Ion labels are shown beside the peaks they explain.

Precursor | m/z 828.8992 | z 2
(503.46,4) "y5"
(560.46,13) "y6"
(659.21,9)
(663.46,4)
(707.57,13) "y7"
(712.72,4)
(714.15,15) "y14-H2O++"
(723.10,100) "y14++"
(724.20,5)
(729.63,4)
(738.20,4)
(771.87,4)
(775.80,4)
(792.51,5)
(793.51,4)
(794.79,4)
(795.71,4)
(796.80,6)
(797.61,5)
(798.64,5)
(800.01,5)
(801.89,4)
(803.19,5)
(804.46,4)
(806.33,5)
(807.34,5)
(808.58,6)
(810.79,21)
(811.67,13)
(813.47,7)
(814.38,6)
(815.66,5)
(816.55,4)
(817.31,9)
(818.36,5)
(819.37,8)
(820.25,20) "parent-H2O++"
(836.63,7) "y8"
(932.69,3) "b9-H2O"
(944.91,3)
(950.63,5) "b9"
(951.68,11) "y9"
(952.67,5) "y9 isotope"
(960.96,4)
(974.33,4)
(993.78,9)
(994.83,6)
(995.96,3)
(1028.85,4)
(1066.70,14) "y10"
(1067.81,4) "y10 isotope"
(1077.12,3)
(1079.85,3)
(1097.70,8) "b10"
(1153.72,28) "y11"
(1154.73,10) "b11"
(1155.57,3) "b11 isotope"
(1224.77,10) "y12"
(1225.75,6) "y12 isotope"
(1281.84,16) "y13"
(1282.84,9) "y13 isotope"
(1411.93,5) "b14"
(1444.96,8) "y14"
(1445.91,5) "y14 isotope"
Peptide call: LVYGASDDEFGSGIAR (confidence 99%)
Elemental formula: C72H109N19O26; Error: +2.9 ppm; Backbone bonds with an ion: 11 of 15; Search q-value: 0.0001

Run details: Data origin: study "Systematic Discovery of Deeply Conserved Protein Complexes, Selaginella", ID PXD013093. This sample is of Selaginella moellendorffii origin. Proteins were cut into peptides with trypsin. Data acquired on Orbitrap Fusion Lumos. Fragment tolerance: 0.5 m/z.